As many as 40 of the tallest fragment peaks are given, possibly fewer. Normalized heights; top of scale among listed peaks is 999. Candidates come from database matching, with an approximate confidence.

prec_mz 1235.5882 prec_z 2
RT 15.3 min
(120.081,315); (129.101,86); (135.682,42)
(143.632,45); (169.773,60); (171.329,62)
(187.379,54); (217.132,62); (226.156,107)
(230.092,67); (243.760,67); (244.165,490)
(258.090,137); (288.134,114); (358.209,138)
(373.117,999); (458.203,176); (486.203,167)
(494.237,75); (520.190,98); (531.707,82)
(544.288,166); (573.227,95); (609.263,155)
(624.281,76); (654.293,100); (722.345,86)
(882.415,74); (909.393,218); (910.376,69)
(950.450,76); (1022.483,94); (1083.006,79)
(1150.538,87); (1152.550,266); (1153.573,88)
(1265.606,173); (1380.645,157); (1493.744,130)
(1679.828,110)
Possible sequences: {"GTFPC[Carbamidomethyl]DISVLDIHQDLDWNPK": 0.90}
Mods: carbamidomethylation on C5
Monoisotopic mass: 2469.1635 Da
Precursor mass error: -0.7 ppm
Matched intensity: 62%
Bonds covered: 9 of 20
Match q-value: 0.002
Ions assigned: 120.081 is imm(F), 129.101 is y1-H2O, 226.156 is y2-H2O, 244.165 is y2, 288.134 is b3-H2O, 358.209 is y3, 373.117 is int(PC[Carbamidomethyl]D), 486.203 is int(PC[Carbamidomethyl]DI), 494.237 is int(DIHQ), 544.288 is y4, 1083.006 is y18^2, 1152.550 is y9, 1265.606 is y10, 1380.645 is y11, 1493.744 is y12, 1679.828 is y14

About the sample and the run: Digestion was done with trypsin. For these measurements the instrument was Orbitrap Fusion Lumos.